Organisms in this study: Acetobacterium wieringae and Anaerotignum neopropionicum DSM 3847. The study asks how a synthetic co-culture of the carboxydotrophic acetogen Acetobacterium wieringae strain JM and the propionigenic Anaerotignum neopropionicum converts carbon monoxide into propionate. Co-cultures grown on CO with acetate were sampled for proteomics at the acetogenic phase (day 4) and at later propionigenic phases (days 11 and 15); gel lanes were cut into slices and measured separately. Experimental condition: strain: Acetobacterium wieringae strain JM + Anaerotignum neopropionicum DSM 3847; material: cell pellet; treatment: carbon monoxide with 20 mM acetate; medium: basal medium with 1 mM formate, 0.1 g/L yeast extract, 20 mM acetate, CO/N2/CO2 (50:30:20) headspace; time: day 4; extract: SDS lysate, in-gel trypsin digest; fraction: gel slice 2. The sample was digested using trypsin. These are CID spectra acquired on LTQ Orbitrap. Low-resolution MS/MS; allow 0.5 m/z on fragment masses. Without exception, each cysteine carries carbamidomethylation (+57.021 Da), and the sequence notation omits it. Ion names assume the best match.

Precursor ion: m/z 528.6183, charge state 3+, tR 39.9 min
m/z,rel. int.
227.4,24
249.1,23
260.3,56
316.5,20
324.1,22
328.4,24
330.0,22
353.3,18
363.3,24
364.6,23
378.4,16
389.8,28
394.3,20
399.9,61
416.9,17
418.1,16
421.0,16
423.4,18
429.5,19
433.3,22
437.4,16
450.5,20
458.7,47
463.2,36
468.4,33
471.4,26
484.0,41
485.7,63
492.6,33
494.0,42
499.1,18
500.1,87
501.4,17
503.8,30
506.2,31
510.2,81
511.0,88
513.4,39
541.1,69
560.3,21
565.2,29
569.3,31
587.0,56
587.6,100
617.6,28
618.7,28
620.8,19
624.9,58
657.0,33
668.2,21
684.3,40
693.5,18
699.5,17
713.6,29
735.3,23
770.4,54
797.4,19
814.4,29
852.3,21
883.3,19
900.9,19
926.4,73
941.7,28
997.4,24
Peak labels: y7++ (394.3), y10++ +DII (565.2), b6 (684.3), b7 +I (797.4), b8 +E (926.4), b9 +A (997.4), y5-H2O (569.3)
Peptide matches:
1. INDLDIIEAGLNQR, probability 90%
PTMs: none; Formula: C67H114N20O24; Theoretical neutral mass: 1582.8315 Da; Mass error: +1.0 ppm; Explained intensity: 11%; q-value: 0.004; Order not fixed by the main ion series: I1-L4, D5-I6, G10-R14